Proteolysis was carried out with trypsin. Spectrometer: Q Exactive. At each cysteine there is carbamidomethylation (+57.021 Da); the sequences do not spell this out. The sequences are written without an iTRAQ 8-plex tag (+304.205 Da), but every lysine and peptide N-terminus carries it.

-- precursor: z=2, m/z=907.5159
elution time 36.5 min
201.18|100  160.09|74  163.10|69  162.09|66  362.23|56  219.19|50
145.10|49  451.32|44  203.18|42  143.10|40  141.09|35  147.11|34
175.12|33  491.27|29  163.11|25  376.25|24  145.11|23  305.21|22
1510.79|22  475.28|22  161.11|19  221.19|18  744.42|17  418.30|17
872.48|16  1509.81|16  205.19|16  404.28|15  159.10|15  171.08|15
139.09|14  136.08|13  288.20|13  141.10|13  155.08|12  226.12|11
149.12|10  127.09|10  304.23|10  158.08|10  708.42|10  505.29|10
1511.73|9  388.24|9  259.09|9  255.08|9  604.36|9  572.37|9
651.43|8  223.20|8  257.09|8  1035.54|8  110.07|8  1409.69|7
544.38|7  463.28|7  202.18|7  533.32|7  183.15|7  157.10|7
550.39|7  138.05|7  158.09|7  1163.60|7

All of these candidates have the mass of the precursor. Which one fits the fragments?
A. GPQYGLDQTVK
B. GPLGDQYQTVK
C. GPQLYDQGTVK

B, sequence GPLGDQYQTVK. Ion types: b and y; matched: 6 for A, 9 for B and 5 for C.

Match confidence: 99%
Identified fragments: 136.08 Y immonium | 305.21 whole tag | 362.23 b1+ | 451.32 y1+ | 544.38 a3+ | 550.39 y2+ | 572.37 b3+ | 651.43 y3+ | 744.42 b5+ | 872.48 b6+ | 1035.54 b7+ | 1163.60 b8+